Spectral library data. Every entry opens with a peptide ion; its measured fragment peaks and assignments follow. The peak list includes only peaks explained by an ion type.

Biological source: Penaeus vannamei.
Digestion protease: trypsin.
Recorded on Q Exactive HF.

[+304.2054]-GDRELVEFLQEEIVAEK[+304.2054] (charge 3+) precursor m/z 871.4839
102.055	9	imm E
243.133	9	EL internal
258.108	9	QE internal
259.091	10	EE internal
387.151	11	QEE internal
451.317	61	y1
477.261	14	b2
552.303	46	b7(2+)
562.349	9	y2-18
580.360	39	y2
625.837	67	b8(2+)
651.397	69	y3
682.380	40	b9(2+)
746.410	49	b10(2+)
750.466	54	y4
810.931	58	b11(2+)
863.554	18	y5
866.941	11	b12-17(2+)
875.453	100	b12(2+)
931.996	19	b13(2+)
974.561	10	b6
992.590	14	y6
1103.601	23	b7
1121.627	15	y7
1249.687	9	y8
1250.674	18	b8
1363.756	17	b9
Posterior probability: 0.99

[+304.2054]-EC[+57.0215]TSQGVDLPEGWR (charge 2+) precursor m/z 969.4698
133.043	11	imm C(cam)
175.119	59	y1
418.219	34	y3
434.253	61	b1
594.285	13	b2
627.286	14	y5-17
644.315	39	y5
757.400	100	y6
855.406	13	y7-17
872.439	10	y7
910.414	11	b5
960.481	11	prec-18(2+)
960.955	13	prec-17(2+)
967.431	10	b6
1028.531	15	y9
1066.503	9	b7
1181.537	40	b8
1243.612	11	y11
1294.617	10	b9
1504.700	17	y13
Posterior probability: 0.99

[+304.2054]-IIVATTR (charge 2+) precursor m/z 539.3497
158.093	17	y1-17
175.119	91	y1
259.139	19	y2-17
360.188	11	y3-17
377.215	11	y3
390.299	18	a1
418.295	100	b1
448.250	22	y4
531.382	41	b2
547.321	38	y5
630.451	15	b3
660.406	71	y6
Posterior probability: 0.95

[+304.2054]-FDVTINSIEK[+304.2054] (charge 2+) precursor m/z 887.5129
451.314	99	y1
562.357	11	y2-18
567.305	100	b2
580.361	24	y2
604.357	13	y8(2+)
666.376	32	b3
749.411	17	b4-18
767.423	25	b4
780.488	10	y4
880.507	18	b5
894.527	16	y5
994.552	14	b6
1081.578	13	b7
1108.656	11	y7
1207.719	11	y8
1323.719	14	b9
Posterior probability: 0.99

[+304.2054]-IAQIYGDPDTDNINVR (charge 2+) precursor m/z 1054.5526
136.075	8	imm Y
175.119	22	y1
371.206	5	y3-17
388.232	4	y3
390.298	15	a1
418.293	83	b1
489.331	34	b2
589.397	6	a3
615.357	42	y5
617.389	53	b3
702.484	5	a4
730.479	21	b4
831.431	34	y7
893.539	9	b5
1026.487	5	y9-17
1043.511	100	y9
1046.036	11	prec-17(2+)
1065.584	25	b7
1215.562	10	y11
1378.622	16	y12
1491.709	6	y13
1492.703	6	y13 isotope
1493.734	3	b11
1619.746	4	y14
1690.802	14	y15
Posterior probability: 0.99